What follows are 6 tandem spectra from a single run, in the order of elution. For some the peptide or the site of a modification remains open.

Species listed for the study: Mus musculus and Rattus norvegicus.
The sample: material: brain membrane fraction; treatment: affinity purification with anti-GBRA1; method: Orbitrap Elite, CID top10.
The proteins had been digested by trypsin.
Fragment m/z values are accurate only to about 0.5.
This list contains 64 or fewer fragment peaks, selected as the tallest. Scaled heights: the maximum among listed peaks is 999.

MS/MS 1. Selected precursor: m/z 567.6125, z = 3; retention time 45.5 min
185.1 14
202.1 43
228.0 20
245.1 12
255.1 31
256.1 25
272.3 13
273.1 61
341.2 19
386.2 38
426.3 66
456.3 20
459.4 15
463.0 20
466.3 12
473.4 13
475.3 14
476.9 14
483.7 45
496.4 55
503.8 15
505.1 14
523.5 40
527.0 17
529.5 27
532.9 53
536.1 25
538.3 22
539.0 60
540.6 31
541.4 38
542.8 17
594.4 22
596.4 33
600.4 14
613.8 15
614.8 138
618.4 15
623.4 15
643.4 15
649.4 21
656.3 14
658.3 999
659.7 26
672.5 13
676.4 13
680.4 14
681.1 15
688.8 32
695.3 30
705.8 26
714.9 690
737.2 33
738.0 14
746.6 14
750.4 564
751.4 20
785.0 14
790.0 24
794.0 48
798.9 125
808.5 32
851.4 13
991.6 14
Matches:
1. NSAISFDN[Deamidated]SGIQYRK - 98%
Calculated monoisotopic mass: 1699.8166 Da | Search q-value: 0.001
Fragment matches:
202.1: b2
255.1: b3-18
273.1: b3
386.2: b4
483.7: y8^2+
541.4: y9^2+
594.4: y4
614.8: y10^2+
658.3: y11^2+
714.9: y12^2+
750.4: y13^2+
794.0: y14^2+

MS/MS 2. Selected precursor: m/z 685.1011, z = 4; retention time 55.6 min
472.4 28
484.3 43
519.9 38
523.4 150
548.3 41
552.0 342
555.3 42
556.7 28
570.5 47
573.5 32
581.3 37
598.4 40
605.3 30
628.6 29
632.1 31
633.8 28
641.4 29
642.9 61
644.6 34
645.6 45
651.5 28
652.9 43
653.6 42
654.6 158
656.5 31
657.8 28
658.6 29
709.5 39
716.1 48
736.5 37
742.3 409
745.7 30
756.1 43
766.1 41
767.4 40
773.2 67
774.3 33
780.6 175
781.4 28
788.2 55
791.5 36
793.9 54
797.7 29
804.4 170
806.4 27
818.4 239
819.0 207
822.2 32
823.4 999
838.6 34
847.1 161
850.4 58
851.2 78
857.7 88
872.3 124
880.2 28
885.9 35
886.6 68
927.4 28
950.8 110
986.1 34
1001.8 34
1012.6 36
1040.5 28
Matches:
1. RGGGVGADPAEALRPAC[Carbamidomethyl]PPD[Carbamidomethyl]YTLALR - 65%
Fragment matches:
472.4: y4
552.0: y9^2+
573.5: y5
654.6: b14^2+
736.5: y6
767.4: b9
804.4: y22^3+
818.4: b17^2+
823.4: y23^3+
950.8: y16^2+

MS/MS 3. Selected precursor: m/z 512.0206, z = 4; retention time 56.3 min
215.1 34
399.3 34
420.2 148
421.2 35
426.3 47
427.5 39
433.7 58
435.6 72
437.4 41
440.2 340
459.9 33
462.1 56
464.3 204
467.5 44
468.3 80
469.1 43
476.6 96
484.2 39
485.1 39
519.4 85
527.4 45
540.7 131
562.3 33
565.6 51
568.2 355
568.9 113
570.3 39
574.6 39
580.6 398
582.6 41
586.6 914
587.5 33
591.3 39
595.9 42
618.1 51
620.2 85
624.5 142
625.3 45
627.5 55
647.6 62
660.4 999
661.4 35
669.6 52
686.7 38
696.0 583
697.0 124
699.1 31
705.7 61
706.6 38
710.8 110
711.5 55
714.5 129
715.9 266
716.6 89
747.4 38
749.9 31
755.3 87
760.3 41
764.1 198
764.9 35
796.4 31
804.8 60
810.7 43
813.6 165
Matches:
1. [Formyl]-FIHTKPNRFEEVVWSK - 80%
Fragment matches:
420.2: y3
421.2: y3 iso1
426.3: b3
464.3: y11^3+
519.4: y4
540.7: y13^3+
586.6: y14^3+
696.0: y11^2+
714.5: b11^2+
747.4: y6
764.1: b12^2+
813.6: b13^2+

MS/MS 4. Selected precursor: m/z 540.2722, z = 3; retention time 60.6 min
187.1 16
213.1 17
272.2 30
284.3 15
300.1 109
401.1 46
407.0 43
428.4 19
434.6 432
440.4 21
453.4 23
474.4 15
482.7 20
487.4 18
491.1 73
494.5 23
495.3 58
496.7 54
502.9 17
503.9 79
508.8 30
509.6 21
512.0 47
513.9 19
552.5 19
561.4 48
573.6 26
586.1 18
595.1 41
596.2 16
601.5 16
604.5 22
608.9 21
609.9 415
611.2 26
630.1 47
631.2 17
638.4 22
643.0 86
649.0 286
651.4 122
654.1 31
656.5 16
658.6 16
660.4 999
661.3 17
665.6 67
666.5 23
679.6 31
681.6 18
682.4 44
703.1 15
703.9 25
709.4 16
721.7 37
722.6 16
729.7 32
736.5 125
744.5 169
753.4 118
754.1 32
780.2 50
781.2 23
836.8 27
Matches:
1. IWTPDTFFHNGK[Formyl]K - 60%
2. IWTPDTFFHNGKK[Formyl] - 30%
Too few site-determining ions to place the modification firmly.
Fragment matches (top candidate):
272.2: a2
300.1: b2
401.1: b3
434.6: y11-18^3+
453.4: y7^2+
503.9: y8^2+
561.4: y9^2+
609.9: y10^2+
651.4: y11-18^2+
660.4: y11^2+
744.5: y12-18^2+
753.4: y12^2+

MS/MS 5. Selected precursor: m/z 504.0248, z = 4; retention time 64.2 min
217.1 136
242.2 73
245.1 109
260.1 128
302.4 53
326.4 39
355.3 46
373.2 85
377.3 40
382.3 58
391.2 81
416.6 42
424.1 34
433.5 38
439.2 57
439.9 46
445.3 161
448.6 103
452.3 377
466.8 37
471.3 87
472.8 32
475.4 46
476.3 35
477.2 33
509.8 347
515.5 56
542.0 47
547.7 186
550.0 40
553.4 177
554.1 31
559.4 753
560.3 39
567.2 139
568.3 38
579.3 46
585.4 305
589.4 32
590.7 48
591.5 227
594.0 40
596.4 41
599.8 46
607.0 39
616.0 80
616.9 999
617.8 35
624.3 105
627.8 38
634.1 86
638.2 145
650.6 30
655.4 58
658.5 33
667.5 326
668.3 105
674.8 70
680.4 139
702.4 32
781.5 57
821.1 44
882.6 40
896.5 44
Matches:
1. IKIPDLTDVN[Deamidated]AIDRWSR - 95%
Calculated monoisotopic mass: 2012.0691 Da | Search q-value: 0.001
Fragment matches:
242.2: b2
245.1: y2-17
355.3: b3
373.2: y9^3+
391.2: b7^2+
445.3: y11^3+
448.6: b8^2+
452.3: b4
509.8: y8^2+
559.4: y9^2+
567.2: b5
568.3: b5 iso1
591.5: b11^2+ or y15^3+
616.9: y10^2+
634.1: y16^3+
667.5: y11^2+
680.4: b6
702.4: y5-17
896.5: b8

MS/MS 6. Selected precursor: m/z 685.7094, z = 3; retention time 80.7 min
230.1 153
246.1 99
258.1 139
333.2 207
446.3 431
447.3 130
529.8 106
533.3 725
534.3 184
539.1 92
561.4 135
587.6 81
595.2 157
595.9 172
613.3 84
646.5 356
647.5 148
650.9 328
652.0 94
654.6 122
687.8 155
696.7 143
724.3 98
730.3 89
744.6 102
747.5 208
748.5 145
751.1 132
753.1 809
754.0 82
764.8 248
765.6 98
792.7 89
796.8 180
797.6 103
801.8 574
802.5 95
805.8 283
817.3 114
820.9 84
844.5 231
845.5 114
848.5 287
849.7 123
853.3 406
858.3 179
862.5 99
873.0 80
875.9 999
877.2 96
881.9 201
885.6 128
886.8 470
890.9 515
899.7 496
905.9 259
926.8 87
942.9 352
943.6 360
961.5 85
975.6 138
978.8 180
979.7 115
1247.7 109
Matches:
1. [Carbamidomethyl]-TVFGVTTVLTMTTLSISAR - 65%
Fragment matches:
230.1: a2
246.1: y2
333.2: y3
446.3: y4
447.3: y4 iso1
533.3: y5
534.3: y5 iso1
539.1: b10^2+
561.4: b5
646.5: y6
647.5: y6 iso1
747.5: y7
753.1: b14-18^2+
805.8: b15^2+
844.5: b8-18
845.5: b8-18 iso1
848.5: y8
853.3: b16-18^2+
862.5: b8
899.7: y17^2+
961.5: y9-18
975.6: b9